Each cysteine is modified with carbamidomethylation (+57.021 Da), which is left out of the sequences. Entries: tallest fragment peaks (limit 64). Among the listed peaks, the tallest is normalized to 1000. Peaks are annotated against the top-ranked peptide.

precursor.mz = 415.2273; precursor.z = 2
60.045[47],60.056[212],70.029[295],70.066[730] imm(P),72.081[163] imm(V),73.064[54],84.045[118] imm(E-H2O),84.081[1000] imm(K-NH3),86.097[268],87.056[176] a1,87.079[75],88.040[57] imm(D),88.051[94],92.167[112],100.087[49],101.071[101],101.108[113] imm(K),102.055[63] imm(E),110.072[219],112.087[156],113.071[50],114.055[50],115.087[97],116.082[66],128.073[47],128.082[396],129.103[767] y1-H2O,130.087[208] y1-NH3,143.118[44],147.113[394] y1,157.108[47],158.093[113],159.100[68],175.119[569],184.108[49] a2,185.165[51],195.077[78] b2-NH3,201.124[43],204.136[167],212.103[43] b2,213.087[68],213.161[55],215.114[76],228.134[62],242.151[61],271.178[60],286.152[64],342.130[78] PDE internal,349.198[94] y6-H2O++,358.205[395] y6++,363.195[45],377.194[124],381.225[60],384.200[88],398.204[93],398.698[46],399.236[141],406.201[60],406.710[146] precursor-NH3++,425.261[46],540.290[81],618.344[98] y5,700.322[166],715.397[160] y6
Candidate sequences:
- NPDEVKK [85%]
Chemical formula: C35H60N10O13 | Monoisotopic mass: 828.4341 Da | Bond coverage: 3 of 6 | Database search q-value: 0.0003 | Protein match: Parvalbumin alpha (Pvalb, P32848) | Organism: Mus musculus | Measured neutral mass: 828.440 Da | Order not fixed by the main ion series: D3-K6

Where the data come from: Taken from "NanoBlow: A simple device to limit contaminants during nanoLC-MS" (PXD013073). The sample was obtained from Mus musculus. Sample conditions: material: brain tryptic digest; dose: 100 ng peptide injected. The sample was digested using trypsin. Recorded with HCD fragmentation (instrument: Q Exactive).